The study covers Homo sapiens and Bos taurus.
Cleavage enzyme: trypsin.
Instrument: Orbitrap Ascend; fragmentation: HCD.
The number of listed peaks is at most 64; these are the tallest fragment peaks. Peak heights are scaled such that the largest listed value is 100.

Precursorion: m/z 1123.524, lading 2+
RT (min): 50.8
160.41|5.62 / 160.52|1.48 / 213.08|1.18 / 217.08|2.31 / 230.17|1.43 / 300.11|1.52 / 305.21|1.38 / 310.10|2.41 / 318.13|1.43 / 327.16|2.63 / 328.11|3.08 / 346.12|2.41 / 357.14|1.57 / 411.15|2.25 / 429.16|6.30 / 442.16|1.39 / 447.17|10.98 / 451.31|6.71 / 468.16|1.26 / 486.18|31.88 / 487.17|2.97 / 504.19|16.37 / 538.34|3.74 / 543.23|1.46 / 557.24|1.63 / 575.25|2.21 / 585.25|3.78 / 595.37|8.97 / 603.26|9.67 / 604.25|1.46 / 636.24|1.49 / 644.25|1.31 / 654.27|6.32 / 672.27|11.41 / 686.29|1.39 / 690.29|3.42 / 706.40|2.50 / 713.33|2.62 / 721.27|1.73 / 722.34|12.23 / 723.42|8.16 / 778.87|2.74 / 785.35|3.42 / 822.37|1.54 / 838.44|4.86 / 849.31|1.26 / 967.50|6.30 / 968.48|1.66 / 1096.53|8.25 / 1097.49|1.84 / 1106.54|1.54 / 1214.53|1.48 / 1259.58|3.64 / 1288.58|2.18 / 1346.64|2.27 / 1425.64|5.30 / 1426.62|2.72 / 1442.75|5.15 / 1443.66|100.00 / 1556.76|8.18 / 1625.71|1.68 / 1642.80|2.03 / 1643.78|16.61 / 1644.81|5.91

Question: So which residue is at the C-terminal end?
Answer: K (lysine).

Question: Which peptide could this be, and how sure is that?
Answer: (+42.01)-STDTGVSLPSYEEDQGSK(+304.21) (confidence 99%)

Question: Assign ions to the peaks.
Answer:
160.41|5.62 ? / 160.52|1.48 ? / 213.08|1.18 b2-H2O / 217.08|2.31 int TD / 230.17|1.43 ? / 300.11|1.52 ? / 305.21|1.38 cleaved tag / 310.10|2.41 ? / 318.13|1.43 a3 / 327.16|2.63 ? / 328.11|3.08 b3-H2O / 346.12|2.41 b3 / 357.14|1.57 ? / 411.15|2.25 ? / 429.16|6.30 b4-H2O / 442.16|1.39 ? / 447.17|10.98 b4 / 451.31|6.71 y1 / 468.16|1.26 ? / 486.18|31.88 b5-H2O / 487.17|2.97 ? / 504.19|16.37 b5 / 538.34|3.74 y2 / 543.23|1.46 ? / 557.24|1.63 ? / 575.25|2.21 ? / 585.25|3.78 b6-H2O / 595.37|8.97 y3 / 603.26|9.67 b6 / 604.25|1.46 ? / 636.24|1.49 ? / 644.25|1.31 ? / 654.27|6.32 ? / 672.27|11.41 b7-H2O / 686.29|1.39 ? / 690.29|3.42 b7 / 706.40|2.50 y4-NH3 / 713.33|2.62 y10-H2O^2 / 721.27|1.73 ? / 722.34|12.23 y10^2 / 723.42|8.16 y4 / 778.87|2.74 y11^2 / 785.35|3.42 b8-H2O / 822.37|1.54 ? / 838.44|4.86 y5 / 849.31|1.26 ? / 967.50|6.30 y6 / 968.48|1.66 ? / 1096.53|8.25 y7 / 1097.49|1.84 ? / 1106.54|1.54 ? / 1214.53|1.48 ? / 1259.58|3.64 y8 / 1288.58|2.18 ? / 1346.64|2.27 y9 / 1425.64|5.30 y10-H2O / 1426.62|2.72 ? / 1442.75|5.15 ? / 1443.66|100.00 y10 / 1556.76|8.18 y11 / 1625.71|1.68 ? / 1642.80|2.03 ? / 1643.78|16.61 y12 / 1644.81|5.91 ?